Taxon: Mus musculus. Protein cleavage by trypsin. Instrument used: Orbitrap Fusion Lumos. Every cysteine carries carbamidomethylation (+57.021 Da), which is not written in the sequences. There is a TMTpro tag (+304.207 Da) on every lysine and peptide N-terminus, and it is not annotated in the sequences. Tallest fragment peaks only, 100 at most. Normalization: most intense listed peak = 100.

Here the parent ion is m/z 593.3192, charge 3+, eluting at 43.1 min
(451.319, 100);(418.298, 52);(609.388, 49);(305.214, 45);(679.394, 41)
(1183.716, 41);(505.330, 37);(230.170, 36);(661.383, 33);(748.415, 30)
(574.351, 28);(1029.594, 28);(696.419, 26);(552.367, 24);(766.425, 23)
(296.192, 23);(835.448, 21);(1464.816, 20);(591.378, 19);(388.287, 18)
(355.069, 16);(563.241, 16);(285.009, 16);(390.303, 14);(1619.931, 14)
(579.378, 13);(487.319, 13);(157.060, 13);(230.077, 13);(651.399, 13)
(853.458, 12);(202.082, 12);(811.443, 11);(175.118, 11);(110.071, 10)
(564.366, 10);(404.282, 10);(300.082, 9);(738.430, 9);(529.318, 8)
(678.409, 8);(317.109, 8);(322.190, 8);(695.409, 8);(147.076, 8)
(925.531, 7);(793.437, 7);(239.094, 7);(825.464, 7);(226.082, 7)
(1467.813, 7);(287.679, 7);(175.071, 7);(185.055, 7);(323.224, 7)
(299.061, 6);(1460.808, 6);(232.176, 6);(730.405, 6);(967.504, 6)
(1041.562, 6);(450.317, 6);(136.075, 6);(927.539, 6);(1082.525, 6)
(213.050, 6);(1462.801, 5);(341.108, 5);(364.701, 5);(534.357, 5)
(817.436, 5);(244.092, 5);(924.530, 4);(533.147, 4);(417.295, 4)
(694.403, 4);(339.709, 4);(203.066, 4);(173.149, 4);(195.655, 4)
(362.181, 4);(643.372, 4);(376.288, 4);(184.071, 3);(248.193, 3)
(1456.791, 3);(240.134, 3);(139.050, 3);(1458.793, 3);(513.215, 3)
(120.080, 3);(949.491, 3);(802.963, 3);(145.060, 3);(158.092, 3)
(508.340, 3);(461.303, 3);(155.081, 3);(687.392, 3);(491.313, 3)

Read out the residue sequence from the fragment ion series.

The precursor ion (m/z 593.3192, charge 3+) has a neutral mass of 1776.936 Da.

We read the y series from the C-terminus, starting from water plus a proton (19.018):
y1 451.319: +432.301 = K(+304.21)
y2 552.367: +101.048 = T
y3 609.388: +57.021 = G
y4 696.419: +87.031 = S
y5 811.443: +115.024 = D
MH+ minus the last y ion: 966.50 = an open gap

b fragments, read from the N-terminus, starting with one proton (1.007):
b1 418.298: +417.291 = L/I with the terminal +304.21
b2 505.330: +87.032 = S
b4 679.394: +174.064 = maybe S + S
b5 766.425: +87.031 = S
b6 853.458: +87.033 = S
b7 967.504: +114.046 = N
b8 1082.525: +115.021 = D

These singly charged ions give only part of the sequence: LS(174.064 Da)SSNDSGTK. L = Leu or Ile.

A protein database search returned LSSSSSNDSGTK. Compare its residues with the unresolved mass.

SS accounts for the 174.064 gap (calc. 174.064).
Whole peptide: calculated 1776.935 Da, measured 1776.936.

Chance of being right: 99%
Fragment annotation:
145.060: internal SG
147.076: internal SS-CO
157.060: internal SS-H2O
175.071: internal SS
184.071: internal SN-H2O
185.055: internal DS-H2O
202.082: internal SN
203.066: internal DS
230.077: internal ND
296.192: y3-H2O++
305.214: cleaved tag
317.109: internal SND
339.709: y4-H2O++
390.303: a1
418.298: b1
451.319: y1
487.319: b2-H2O
505.330: b2
534.357: y2-H2O
552.367: y2
564.366: a3
574.351: b3-H2O
591.378: y3-H2O
609.388: y3
651.399: a4
661.383: b4-H2O
678.409: y4-H2O
679.394: b4
696.419: y4
738.430: a5
748.415: b5-H2O
766.425: b5
793.437: y5-H2O
811.443: y5
825.464: a6
835.448: b6-H2O
853.458: b6
949.491: b7-H2O
967.504: b7
1082.525: b8